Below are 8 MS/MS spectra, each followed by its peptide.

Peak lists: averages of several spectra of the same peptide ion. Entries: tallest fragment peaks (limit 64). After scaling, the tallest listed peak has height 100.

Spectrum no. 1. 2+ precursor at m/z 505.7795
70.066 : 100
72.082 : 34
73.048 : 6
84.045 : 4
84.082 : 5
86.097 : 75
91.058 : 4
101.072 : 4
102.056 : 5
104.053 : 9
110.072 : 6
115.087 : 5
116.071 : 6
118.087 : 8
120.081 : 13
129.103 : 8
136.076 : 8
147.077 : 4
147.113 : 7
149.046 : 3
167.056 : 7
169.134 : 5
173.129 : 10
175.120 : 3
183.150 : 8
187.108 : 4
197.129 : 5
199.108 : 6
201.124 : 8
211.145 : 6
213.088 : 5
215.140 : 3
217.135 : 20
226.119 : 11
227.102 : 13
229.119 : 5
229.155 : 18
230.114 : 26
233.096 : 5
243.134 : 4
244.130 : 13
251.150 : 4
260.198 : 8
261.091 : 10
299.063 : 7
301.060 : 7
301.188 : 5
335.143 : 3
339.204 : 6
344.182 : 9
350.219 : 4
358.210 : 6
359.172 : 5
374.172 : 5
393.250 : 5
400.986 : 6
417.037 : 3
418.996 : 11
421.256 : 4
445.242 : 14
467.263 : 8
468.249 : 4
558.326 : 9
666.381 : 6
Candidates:
#1 E(-18.01)DLLISGPGK - 99%
PTMs: cyclisation to pyroglutamate on E1
Identified fragments: 70.066 [immonium P], 84.045 [a1], 84.082 [immonium K-NH3], 86.097 [immonium L/I], 129.103 [y1-H2O], 147.113 [y1], 187.108 [y2-NH3], 301.188 [y3], 358.210 [y4], 445.242 [y5], 558.326 [y6]

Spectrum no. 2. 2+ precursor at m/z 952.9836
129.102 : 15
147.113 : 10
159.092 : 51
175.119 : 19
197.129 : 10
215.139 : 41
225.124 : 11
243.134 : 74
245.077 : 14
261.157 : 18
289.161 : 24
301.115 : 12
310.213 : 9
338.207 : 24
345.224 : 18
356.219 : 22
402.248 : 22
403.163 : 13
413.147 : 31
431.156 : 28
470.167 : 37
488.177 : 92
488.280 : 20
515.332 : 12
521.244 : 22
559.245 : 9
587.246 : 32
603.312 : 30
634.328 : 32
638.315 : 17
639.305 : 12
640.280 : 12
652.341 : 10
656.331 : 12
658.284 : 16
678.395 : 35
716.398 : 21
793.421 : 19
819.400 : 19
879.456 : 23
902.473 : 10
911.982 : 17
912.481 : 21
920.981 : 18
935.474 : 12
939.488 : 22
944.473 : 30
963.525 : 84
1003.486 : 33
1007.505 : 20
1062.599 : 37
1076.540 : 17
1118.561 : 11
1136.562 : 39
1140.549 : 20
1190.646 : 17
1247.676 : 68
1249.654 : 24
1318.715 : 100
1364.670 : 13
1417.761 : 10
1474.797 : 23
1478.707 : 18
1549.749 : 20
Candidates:
#1 ELIANDIEQYLDNLNK - 99%
PTMs: none
Identified fragments: 129.102 [y1-H2O], 147.113 [y1], 215.139 [a2], 225.124 [b2-H2O], 243.134 [b2], 261.157 [y2], 301.115 [int. AND], 338.207 [b3-H2O], 356.219 [b3], 488.280 [y4], 603.312 [y5], 638.315 [b6-H2O], 639.305 [b6-NH3], 656.331 [b6], 716.398 [y6], 879.456 [y7], 944.473 [precursor-NH3 2+], 1007.505 [y8], 1118.561 [y9-H2O], 1136.562 [y9], 1249.654 [y10], 1364.670 [y11], 1478.707 [y12], 1549.749 [y13]

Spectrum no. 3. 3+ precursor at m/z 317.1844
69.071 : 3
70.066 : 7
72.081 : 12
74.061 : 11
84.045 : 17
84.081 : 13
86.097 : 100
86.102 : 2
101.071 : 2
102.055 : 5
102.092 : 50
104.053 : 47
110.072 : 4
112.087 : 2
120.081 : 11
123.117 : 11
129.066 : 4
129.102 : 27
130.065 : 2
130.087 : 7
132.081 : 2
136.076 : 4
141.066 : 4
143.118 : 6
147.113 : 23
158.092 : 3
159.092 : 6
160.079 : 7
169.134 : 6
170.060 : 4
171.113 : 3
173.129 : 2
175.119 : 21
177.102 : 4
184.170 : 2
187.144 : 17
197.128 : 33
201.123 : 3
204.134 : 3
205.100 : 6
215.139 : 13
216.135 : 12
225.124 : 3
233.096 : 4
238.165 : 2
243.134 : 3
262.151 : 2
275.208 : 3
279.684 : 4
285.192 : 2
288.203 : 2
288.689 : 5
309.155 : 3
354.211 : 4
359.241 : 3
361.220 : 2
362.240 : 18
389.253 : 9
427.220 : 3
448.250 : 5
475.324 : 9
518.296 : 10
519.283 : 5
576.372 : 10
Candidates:
#1 ELMTISKK - 99%
PTMs: none
Identified fragments: 74.061 [y1 2+], 84.045 [immonium E-H2O], 84.081 [immonium K-NH3], 86.097 [immonium L/I], 102.055 [a1], 104.053 [immonium M], 129.102 [y1-H2O], 130.087 [y1-NH3], 147.113 [y1], 173.129 [int. IS-CO], 201.123 [int. IS], 205.100 [int. MT-CO], 215.139 [a2], 216.135 [int. SK], 225.124 [b2-H2O], 233.096 [int. MT], 238.165 [y4 2+], 243.134 [b2], 275.208 [y2], 279.684 [y5-H2O 2+], 288.689 [y5 2+], 354.211 [y6 2+], 362.240 [y3], 475.324 [y4], 576.372 [y5]

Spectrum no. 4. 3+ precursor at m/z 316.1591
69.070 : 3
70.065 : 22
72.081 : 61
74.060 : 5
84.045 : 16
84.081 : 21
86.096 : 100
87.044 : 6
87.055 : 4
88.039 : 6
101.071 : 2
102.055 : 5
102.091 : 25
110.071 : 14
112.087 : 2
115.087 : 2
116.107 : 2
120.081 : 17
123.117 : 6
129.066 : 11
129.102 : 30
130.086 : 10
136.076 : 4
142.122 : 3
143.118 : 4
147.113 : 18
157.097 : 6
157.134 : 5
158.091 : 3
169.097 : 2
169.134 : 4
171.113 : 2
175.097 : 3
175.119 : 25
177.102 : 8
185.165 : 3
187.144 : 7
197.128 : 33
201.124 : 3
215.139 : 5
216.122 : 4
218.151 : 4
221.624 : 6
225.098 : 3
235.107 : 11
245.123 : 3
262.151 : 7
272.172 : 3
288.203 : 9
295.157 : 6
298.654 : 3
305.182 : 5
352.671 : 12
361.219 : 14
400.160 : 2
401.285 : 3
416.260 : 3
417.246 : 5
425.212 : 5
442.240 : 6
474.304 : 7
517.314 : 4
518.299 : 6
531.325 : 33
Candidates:
#1 EIDFHSAK - 99%
PTMs: none
Identified fragments: 74.060 [y1 2+], 84.045 [immonium E-H2O], 84.081 [immonium K-NH3], 86.096 [immonium L/I], 88.039 [immonium D], 102.055 [a1], 110.071 [immonium H], 120.081 [immonium F], 129.102 [y1-H2O], 130.086 [y1-NH3], 147.113 [y1], 201.124 [y2-NH3], 215.139 [a2], 218.151 [y2], 221.624 [y4 2+], 295.157 [y5 2+], 305.182 [y3], 352.671 [y6 2+], 400.160 [int. DFH], 425.212 [y4-NH3], 442.240 [y4]

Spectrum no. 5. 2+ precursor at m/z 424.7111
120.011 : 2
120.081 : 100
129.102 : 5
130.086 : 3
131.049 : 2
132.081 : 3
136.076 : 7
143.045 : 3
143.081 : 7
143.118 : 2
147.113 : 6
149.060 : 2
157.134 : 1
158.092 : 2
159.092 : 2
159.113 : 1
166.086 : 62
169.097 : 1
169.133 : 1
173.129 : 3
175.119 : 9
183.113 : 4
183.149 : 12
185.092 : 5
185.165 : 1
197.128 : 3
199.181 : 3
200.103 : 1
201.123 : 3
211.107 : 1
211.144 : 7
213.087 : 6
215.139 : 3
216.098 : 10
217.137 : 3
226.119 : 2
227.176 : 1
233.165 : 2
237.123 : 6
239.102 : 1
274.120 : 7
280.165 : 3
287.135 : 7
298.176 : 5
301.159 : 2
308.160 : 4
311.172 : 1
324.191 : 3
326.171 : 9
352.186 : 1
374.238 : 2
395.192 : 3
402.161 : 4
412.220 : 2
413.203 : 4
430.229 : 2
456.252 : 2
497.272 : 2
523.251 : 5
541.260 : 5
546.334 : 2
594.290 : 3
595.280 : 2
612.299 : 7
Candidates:
#1 DPISQAAF - 99%
PTMs: none
Identified fragments: 120.081 [immonium F], 143.081 [int. AA], 166.086 [y1], 173.129 [int. IS-CO], 183.113 [int. IS-H2O], 183.149 [int. PI-CO], 185.092 [a2], 200.103 [int. QA], 201.123 [int. IS], 211.144 [int. PI], 213.087 [b2], 216.098 [int. SQ], 237.123 [y2], 287.135 [int. SQA], 298.176 [a3], 308.160 [y3], 326.171 [b3], 395.192 [b4-H2O], 413.203 [b4], 497.272 [int. PISQA], 523.251 [y5], 541.260 [b5], 594.290 [b6-H2O], 612.299 [b6]

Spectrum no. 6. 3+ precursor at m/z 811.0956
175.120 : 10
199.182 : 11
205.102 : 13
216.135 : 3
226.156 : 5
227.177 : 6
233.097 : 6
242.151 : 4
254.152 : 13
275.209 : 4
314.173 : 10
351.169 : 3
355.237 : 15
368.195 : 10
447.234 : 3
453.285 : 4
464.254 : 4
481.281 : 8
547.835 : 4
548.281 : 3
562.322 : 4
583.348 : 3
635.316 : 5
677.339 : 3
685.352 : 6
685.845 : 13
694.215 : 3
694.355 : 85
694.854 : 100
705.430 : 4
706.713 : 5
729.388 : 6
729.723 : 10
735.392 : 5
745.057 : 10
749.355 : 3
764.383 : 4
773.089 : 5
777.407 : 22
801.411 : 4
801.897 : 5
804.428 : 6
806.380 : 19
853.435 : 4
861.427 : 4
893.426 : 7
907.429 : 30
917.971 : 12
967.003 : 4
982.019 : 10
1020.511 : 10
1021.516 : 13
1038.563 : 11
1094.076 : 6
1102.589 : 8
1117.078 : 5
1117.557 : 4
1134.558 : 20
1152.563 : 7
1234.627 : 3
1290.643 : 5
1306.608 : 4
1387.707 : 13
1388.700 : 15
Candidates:
#1 DVSKIIRTMPGVNLTGNSTSGQR - 99%
PTMs: none
Identified fragments: 175.120 [y1], 254.152 [int. PGV], 368.195 [int. PGVN], 447.234 [y4], 481.281 [int. PGVNL], 548.281 [y5], 562.322 [b10-H2O 2+], 635.316 [y6], 685.352 [y14-H2O 2+], 685.845 [y14-NH3 2+], 694.355 [y14 2+], 694.854 [y14 2+ iso1], 749.355 [y7], 806.380 [y8], 907.429 [y9], 1020.511 [y10], 1021.516 [y10 iso1], 1134.558 [y11], 1290.643 [y13], 1387.707 [y14], 1388.700 [y14 iso1]

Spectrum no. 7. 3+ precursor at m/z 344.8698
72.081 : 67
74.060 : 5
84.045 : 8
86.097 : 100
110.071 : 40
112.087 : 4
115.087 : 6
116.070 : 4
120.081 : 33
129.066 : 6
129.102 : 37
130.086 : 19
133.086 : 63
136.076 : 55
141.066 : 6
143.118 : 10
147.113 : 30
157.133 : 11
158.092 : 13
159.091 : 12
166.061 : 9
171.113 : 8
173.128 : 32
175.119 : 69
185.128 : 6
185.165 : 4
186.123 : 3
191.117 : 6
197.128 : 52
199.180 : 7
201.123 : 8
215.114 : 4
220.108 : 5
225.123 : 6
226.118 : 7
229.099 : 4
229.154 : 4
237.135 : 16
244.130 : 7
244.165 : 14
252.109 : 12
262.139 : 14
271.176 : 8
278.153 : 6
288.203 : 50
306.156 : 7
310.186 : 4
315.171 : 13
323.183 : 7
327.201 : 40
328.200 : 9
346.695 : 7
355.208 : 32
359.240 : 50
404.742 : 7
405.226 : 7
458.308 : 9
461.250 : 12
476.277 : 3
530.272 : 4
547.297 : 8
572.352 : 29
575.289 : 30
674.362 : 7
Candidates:
#1 E(-18.01)LVHNVALR - 99%
PTMs: cyclisation to pyroglutamate on E1
Identified fragments: 72.081 [immonium V], 84.045 [a1], 86.097 [immonium L/I], 110.071 [immonium H], 112.087 [immonium R-NH3], 143.118 [int. VA-CO], 157.133 [int. AL-CO], 158.092 [y1-NH3], 171.113 [int. VA], 175.119 [y1], 185.128 [int. AL], 197.128 [a2], 225.123 [b2], 237.135 [int. VH], 252.109 [int. HN], 271.176 [y2-NH3], 288.203 [y2], 346.695 [y6-NH3 2+], 355.208 [y6 2+], 359.240 [y3], 404.742 [y7 2+], 458.308 [y4], 461.250 [b4], 547.297 [a5], 572.352 [y5], 575.289 [b5], 674.362 [b6]

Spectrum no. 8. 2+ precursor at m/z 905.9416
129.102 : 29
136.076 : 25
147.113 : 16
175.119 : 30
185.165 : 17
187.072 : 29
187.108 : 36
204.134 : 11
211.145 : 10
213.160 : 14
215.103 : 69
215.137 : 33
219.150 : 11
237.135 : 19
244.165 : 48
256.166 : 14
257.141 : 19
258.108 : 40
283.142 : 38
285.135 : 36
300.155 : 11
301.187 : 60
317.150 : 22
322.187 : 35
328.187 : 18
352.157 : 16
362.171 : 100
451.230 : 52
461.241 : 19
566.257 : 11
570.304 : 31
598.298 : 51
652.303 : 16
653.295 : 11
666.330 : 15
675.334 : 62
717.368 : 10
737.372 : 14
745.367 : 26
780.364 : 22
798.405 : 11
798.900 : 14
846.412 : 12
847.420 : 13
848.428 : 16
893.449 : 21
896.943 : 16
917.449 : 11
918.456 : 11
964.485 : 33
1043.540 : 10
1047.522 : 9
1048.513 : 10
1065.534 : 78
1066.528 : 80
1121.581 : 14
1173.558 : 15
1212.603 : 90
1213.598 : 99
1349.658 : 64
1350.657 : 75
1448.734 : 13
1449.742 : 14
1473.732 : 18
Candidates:
#1 DVFVHFTAIQSN(+0.98)EFR - 99%
PTMs: deamidation on N12
Identified fragments: 175.119 [y1], 187.108 [a2], 215.103 [b2], 237.135 [int. VH], 257.141 [int. HF-CO], 285.135 [int. HF], 322.187 [y2], 362.171 [b3], 451.230 [y3], 461.241 [b4], 566.257 [y4], 570.304 [a5], 598.298 [b5], 653.295 [y5], 717.368 [a6], 745.367 [b6], 798.900 [y13 2+], 846.412 [b7], 847.420 [b7 iso1], 848.428 [y14 2+], 896.943 [precursor-H2O 2+], 917.449 [b8], 918.456 [b8 iso1], 1048.513 [y9-H2O], 1066.528 [y9], 1213.598 [y10], 1350.657 [y11]

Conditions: Organism: Escherichia coli. Acquired with HCD fragmentation.